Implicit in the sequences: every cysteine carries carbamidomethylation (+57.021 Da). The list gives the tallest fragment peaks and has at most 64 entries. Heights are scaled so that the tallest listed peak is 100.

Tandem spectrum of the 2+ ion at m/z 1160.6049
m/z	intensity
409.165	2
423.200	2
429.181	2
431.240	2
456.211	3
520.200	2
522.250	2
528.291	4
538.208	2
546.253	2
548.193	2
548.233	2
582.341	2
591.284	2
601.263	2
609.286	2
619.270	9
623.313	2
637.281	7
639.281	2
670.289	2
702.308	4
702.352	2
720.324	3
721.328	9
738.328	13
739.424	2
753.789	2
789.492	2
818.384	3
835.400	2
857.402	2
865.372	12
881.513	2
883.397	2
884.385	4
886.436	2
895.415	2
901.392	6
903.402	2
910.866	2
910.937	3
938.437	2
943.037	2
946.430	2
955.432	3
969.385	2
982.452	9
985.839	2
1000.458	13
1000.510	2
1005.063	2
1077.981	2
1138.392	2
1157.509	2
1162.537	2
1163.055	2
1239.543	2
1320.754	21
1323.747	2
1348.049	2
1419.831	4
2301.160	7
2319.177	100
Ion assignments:
mz,ion
881.51,y_7
1320.75,y_12
1419.83,y_13
538.21,b_5
637.28,b_6
738.33,b_7
901.39,b_8
1000.46,b_9
520.20,b_5-H2O
619.27,b_6-H2O
720.32,b_7-H2O
982.45,b_9-H2O
609.29,a_6
Hits: {"DGTYTVTYVPLTAGMYTLLLK": "90%"}
PTMs: none; Elemental formula: C108H170N22O32S; Calculated monoisotopic mass: 2319.2072 Da; Share of listed intensity explained: 29%; Observed mass: 2319.195 Da

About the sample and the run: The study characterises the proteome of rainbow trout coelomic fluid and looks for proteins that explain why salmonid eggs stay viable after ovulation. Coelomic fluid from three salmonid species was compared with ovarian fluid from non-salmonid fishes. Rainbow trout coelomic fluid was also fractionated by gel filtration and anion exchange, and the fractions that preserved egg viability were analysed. Protease for the digest: trypsin. Measurements were performed with timsTOF Pro as the instrument.